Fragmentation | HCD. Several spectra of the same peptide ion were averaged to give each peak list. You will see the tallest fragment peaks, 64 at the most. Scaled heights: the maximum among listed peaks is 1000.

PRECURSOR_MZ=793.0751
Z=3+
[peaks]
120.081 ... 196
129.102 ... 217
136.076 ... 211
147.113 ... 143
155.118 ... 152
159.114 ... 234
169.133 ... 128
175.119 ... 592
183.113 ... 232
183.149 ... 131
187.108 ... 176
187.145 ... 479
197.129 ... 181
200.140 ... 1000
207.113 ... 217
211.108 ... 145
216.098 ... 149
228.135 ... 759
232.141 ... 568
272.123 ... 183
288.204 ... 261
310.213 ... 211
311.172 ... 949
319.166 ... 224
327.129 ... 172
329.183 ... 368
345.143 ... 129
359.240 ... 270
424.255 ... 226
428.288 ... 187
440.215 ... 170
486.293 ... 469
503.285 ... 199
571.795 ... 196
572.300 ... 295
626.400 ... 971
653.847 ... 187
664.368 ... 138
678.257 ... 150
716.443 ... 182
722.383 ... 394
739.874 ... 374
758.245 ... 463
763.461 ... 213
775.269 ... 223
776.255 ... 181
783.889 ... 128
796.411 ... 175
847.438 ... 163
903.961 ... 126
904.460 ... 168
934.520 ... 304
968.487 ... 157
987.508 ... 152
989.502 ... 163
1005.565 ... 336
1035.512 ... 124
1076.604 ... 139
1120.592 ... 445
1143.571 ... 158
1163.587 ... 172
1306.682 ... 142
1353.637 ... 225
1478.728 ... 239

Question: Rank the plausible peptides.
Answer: NLTIENTLGDSVDAGNHPAVALR - 99%

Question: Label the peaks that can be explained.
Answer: int SV-CO (159.11), y1 (175.12), int SV (187.11), a2 (200.14), b2-NH3 (211.11), int NT (216.10), b2 (228.14), y2 (288.20), b3-H2O (311.17), int ENT-H2O (327.13), b3 (329.18), int ENT (345.14), y3 (359.24), b4-H2O (424.26), y10 2+ (503.29), y6 (626.40), y13 2+ (653.85), y15 2+ (739.87), y7 (763.46), y16 2+ (796.41), y18 2+ (903.96), y18 2+ isotope (904.46), y9 (934.52), y19 2+ (968.49), y10 (1005.57), y11 (1120.59), y13 (1306.68), y15 (1478.73)

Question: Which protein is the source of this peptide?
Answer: Putative acyl-CoA thioester hydrolase YbhC (ybhC, P46130), residues 212 to 234.